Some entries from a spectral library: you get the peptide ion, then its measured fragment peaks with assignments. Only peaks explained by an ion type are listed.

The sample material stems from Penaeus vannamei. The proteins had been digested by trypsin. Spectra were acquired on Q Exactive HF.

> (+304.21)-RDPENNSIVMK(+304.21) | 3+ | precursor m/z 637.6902
288.67 | 337 (b2++)
401.72 | 95 (b4++)
433.32 | 201 (a1)
451.31 | 908 (y1)
458.74 | 177 (b5++)
515.76 | 547 (b6++)
550.27 | 542 (b7-H2O++)
559.28 | 1000 (b7++)
576.34 | 361 (b2)
582.36 | 569 (y2)
606.81 | 243 (b8-H2O++)
632.02 | 126 (precursor-NH3+++)
665.36 | 147 (b9++)
681.42 | 478 (y3)
802.43 | 59 (b4)
916.48 | 61 (b5)
1089.56 | 55 (a7)
1099.55 | 102 (b7-H2O)
1117.55 | 84 (b7)
Estimated confidence: 99%

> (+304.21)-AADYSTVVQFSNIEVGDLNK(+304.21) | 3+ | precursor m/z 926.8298
101.07 | 192 (Imm-Q)
136.08 | 567 (Imm-Y)
305.21 | 539 (tag ion)
315.17 | 101 (internal-SNI)
349.15 | 111 (internal-FSN)
357.17 | 131 (internal-NIE)
376.25 | 335 (b1)
447.28 | 158 (b2)
451.32 | 1000 (y1)
562.31 | 508 (b3)
565.36 | 542 (y2)
678.44 | 361 (y3)
725.38 | 241 (b4)
793.48 | 159 (y4)
812.40 | 235 (b5)
850.49 | 883 (y5)
895.44 | 500 (b6-H2O)
913.45 | 446 (b6)
949.56 | 407 (y6)
994.51 | 366 (b7-H2O)
1012.52 | 845 (b7)
1060.59 | 140 (y7-H2O)
1078.60 | 462 (y7)
1111.60 | 721 (b8)
1239.65 | 397 (b9)
Estimated confidence: 99%

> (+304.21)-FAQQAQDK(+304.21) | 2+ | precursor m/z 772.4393
101.07 | 87 (Imm-Q)
424.28 | 283 (a1)
451.32 | 1000 (y1)
452.27 | 950 (b1)
495.32 | 86 (a2)
523.32 | 455 (b2)
566.35 | 215 (y2)
623.39 | 101 (a3)
651.38 | 513 (b3)
763.42 | 129 (precursor-H2O++)
765.44 | 210 (y4)
779.44 | 381 (b4)
850.47 | 242 (b5)
876.48 | 93 (y5-NH3)
893.50 | 144 (y5)
978.54 | 134 (b6)
1004.53 | 109 (y6-NH3)
1021.55 | 113 (y6)
1076.54 | 88 (b7-NH3)
1092.59 | 270 (y7)
1093.57 | 476 (b7)
Estimated confidence: 99%

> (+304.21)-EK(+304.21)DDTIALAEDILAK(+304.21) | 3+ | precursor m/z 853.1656
102.06 | 56 (Imm-E)
185.13 | 42 (internal-IA)
201.12 | 72 (internal-DI-CO)
215.14 | 33 (internal-TI)
229.12 | 43 (internal-DI)
305.21 | 179 (tag ion)
316.11 | 38 (internal-AED)
433.78 | 45 (b2++)
434.25 | 103 (b1)
451.32 | 517 (y1)
491.29 | 224 (b3++)
522.35 | 500 (y2)
548.81 | 486 (b4++)
590.33 | 99 (b5-H2O++)
599.33 | 307 (b5++)
635.44 | 354 (y3)
646.87 | 99 (b6-H2O++)
655.87 | 370 (b6++)
691.39 | 1000 (b7++)
747.93 | 426 (b8++)
774.44 | 52 (b9-H2O++)
783.45 | 225 (b9++)
847.49 | 39 (precursor-NH3+++)
847.98 | 111 (b10++)
863.55 | 144 (y5)
896.48 | 39 (b11-H2O++)
905.49 | 678 (b11++)
962.03 | 128 (b12++)
992.60 | 139 (y6)
1063.63 | 160 (y7)
1096.62 | 45 (b4)
1176.72 | 55 (y8)
1247.76 | 58 (y9)
1310.74 | 33 (b6)
1381.78 | 40 (b7)
Estimated confidence: 99%

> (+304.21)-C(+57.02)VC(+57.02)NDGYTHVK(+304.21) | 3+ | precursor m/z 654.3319
110.07 | 1000 (Imm-H)
133.04 | 91 (Imm-C(cam))
136.08 | 387 (Imm-Y)
209.14 | 105 (internal-HV-CO)
211.12 | 63 (internal-TH-CO)
232.11 | 63 (internal-VC(+57.02)-CO)
237.13 | 86 (internal-HV)
239.11 | 145 (internal-TH)
260.11 | 28 (internal-VC(+57.02))
305.21 | 162 (tag ion)
338.18 | 42 (internal-THV)
344.22 | 374 (y3++)
390.11 | 49 (internal-C(+57.02)ND)
394.75 | 109 (y4++)
437.25 | 50 (a1)
451.32 | 881 (y1)
465.24 | 285 (b1)
504.79 | 123 (y6++)
536.32 | 55 (a2)
550.38 | 544 (y2)
564.31 | 225 (b2)
619.33 | 42 (y8++)
648.33 | 71 (precursor-H2O+++)
687.44 | 234 (y3)
697.30 | 36 (b9-H2O++)
699.34 | 51 (y9++)
724.33 | 72 (b3)
788.49 | 111 (y4)
838.39 | 50 (b4)
953.41 | 193 (b5)
1008.57 | 41 (y6)
1010.42 | 212 (b6)
1145.50 | 72 (a7)
1173.49 | 141 (b7)
1256.53 | 105 (b8-H2O)
1274.54 | 129 (b8)
Estimated confidence: 99%